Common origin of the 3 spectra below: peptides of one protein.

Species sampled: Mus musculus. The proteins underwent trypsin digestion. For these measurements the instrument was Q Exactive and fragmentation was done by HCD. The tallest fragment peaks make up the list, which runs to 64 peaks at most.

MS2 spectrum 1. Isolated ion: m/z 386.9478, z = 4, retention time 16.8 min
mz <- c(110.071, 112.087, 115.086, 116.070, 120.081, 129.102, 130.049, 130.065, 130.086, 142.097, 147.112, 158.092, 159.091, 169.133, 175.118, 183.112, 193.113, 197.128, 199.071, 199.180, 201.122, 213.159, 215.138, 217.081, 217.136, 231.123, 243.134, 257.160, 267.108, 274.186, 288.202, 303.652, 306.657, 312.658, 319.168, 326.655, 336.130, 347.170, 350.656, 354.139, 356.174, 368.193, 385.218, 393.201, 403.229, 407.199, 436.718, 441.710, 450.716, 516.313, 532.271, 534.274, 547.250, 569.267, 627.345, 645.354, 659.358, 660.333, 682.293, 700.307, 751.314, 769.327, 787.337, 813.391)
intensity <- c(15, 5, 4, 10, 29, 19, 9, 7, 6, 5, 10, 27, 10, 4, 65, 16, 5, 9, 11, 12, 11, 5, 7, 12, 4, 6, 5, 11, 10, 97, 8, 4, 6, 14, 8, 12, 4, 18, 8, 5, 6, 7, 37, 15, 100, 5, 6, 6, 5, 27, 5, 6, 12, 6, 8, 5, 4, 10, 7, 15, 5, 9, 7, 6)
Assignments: 110.071 [immonium H], 112.087 [immonium R-NH3], 158.092 [y1-NH3+], 175.118 [y1+], 183.112 [int IS-H2O], 193.113 [y3-H2O++], 199.071 [int ES-H2O], 201.122 [int IS], 215.138 [int EL-CO], 217.081 [int ES], 243.134 [int EL], 257.160 [y2-NH3+], 267.108 [int HE], 274.186 [y2+], 336.130 [int HES-H2O], 350.656 [b6++], 354.139 [int HES], 385.218 [y3-H2O+], 403.229 [y3+], 407.199 [b7++], 441.710 [b8-H2O++], 450.716 [b8++], 516.313 [y4+], 532.271 [y9++], 569.267 [b5+], 627.345 [y5-H2O+], 645.354 [y5+], 682.293 [b6-H2O+], 700.307 [b6+], 813.391 [b7+]
Proposed sequence: SKHESMISELEVR (firm, 99%)

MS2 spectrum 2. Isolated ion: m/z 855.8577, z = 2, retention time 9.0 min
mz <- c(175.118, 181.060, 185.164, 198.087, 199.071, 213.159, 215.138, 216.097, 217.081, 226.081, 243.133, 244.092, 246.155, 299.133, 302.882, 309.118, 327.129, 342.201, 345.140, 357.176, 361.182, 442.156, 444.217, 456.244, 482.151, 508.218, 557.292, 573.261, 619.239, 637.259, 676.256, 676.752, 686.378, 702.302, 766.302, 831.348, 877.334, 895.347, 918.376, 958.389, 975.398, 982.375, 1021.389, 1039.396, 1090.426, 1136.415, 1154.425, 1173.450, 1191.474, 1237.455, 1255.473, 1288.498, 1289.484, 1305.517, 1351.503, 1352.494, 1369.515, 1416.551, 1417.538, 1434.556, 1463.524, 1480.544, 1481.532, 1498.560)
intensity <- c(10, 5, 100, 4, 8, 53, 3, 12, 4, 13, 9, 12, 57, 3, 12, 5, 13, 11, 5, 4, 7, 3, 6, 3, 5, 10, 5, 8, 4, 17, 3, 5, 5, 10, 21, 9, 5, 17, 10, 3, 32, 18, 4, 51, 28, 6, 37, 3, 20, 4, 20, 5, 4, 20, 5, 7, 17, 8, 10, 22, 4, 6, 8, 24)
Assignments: 175.118 [y1+], 185.164 [a2+], 198.087 [int NT-H2O], 199.071 [int TD-H2O], 213.159 [b2+], 215.138 [int IE-CO], 216.097 [int NT], 217.081 [int TD], 226.081 [int EN-H2O], 243.133 [int IE], 244.092 [int EN], 246.155 [y2+], 327.129 [int ENT-H2O], 342.201 [b3+], 345.140 [int ENT], 357.176 [int IEN], 361.182 [y3+], 444.217 [y4-CH4SO+], 456.244 [b4+], 508.218 [y4+], 557.292 [b5+], 573.261 [y5-CH4SO+], 637.259 [y5+], 676.256 [y12-H2O++], 676.752 [y12-NH3++], 702.302 [y6-CH4SO+], 766.302 [y6+], 831.348 [y7-CH4SO+], 877.334 [y7-H2O+], 895.347 [y7+], 918.376 [y8-CH4SO+], 975.398 [y9-CH4SO+], 982.375 [y8+], 1021.389 [y9-H2O+], 1039.396 [y9+], 1090.426 [y10-CH4SO+], 1136.415 [y10-H2O+], 1154.425 [y10+], 1191.474 [y11-CH4SO+], 1237.455 [y11-H2O+], 1255.473 [y11+], 1305.517 [y12-CH4SO+], 1351.503 [y12-H2O+], 1352.494 [y12-NH3+], 1369.515 [y12+], 1434.556 [y13-CH4SO+], 1480.544 [y13-H2O+], 1481.532 [y13-NH3+], 1498.560 [y13+]
Proposed sequence: VIENTDGSEEEM[Oxidation]DAR (firm, 99%)

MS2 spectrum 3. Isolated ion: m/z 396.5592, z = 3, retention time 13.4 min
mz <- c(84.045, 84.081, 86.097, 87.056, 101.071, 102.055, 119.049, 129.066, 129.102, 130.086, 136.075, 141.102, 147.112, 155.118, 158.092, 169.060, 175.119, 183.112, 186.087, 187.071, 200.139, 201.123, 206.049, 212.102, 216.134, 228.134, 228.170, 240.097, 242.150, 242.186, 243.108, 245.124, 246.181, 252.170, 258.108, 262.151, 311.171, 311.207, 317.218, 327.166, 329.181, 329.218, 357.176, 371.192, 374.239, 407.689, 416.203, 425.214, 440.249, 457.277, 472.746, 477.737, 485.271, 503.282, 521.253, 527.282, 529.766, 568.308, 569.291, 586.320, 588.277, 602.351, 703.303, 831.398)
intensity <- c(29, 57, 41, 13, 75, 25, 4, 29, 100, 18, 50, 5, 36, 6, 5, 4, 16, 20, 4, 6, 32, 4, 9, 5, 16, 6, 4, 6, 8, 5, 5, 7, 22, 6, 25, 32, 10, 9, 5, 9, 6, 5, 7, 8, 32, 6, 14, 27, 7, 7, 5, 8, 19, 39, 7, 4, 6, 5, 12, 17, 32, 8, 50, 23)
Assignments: 84.045 [immonium E-H2O], 84.081 [immonium K-NH3], 86.097 [immonium L/I], 101.071 [immonium Q], 102.055 [immonium E], 129.102 [y1-H2O+], 130.086 [y1-NH3+], 147.112 [y1+], 216.134 [b2+], 228.134 [int GAV], 228.170 [y2-H2O+], 240.097 [int EGA-H2O], 246.181 [y2+], 258.108 [int EGA], 311.207 [b3-H2O+], 317.218 [y3+], 329.218 [b3+], 357.176 [int QEV], 371.192 [int LQE], 374.239 [y4+], 440.249 [b4-NH3+], 457.277 [b4+], 485.271 [y5-H2O+], 503.282 [y5+], 568.308 [b5-H2O+], 569.291 [b5-NH3+], 586.320 [b5+], 602.351 [y6+]
Proposed sequence: SKLQEVEGAVK (firm, 99%)
Probable second peptide in the scan: GANLKDYYSR, 3+, precursor 396.20. Ions: 129.066 [b2+], 175.119 [y1+], 243.108 [b3+], 262.151 [y2+], 425.214 [y3+], 588.277 [y4+], 703.303 [y5+], 831.398 [y6+]

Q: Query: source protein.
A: Myosin-11 (Myh11, O08638).